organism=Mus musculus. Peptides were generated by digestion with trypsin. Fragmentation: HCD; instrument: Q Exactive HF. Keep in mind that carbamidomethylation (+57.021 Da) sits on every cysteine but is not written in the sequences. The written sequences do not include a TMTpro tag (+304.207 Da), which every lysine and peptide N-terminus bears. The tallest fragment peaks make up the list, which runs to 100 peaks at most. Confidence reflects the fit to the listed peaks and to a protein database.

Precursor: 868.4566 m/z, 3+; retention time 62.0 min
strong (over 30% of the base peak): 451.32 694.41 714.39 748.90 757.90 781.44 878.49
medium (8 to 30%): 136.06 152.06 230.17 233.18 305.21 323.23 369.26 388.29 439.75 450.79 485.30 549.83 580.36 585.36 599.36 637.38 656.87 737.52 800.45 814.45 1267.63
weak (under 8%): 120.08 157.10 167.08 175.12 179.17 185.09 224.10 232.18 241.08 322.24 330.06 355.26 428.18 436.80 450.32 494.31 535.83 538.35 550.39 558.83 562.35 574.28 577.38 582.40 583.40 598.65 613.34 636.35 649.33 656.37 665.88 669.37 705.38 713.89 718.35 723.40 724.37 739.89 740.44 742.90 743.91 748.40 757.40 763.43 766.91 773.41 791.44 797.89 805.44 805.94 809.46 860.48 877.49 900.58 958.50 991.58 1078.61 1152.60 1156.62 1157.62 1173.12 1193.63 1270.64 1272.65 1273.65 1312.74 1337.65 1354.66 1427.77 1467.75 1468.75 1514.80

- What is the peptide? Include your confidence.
  KYS[Phospho]EVDDSLPSGGEK
Assignment confidence: firm

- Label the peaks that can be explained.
  451.32 y1, 580.36 y2, 637.38 y3, 694.41 y4, 781.44 y5, 878.49 y6, 439.75 y6²⁺, 991.58 y7, 1078.61 y8, 1193.63 y9, 737.52 b1, 369.26 b1²⁺, 900.58 b2, 450.79 b2²⁺, 562.35 y2-H2O, 763.43 y5-H2O, 860.48 y6-H2O, 485.30 b3-H3PO4²⁺, 549.83 b4-H3PO4²⁺, 599.36 b5-H3PO4²⁺, 1312.74 b6-H3PO4, 656.87 b6-H3PO4²⁺, 1427.77 b7-H3PO4, 714.39 b7-H3PO4²⁺, 1514.80 b8-H3PO4, 757.90 b8-H3PO4²⁺, 797.89 b8-H2O²⁺, 814.45 b9-H3PO4²⁺, 157.10 PS-CO internal, 167.08 PS-H2O internal, 185.09 PS internal, 428.18 PSGGE internal, 305.21 intact tag

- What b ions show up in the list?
  b1 and b2.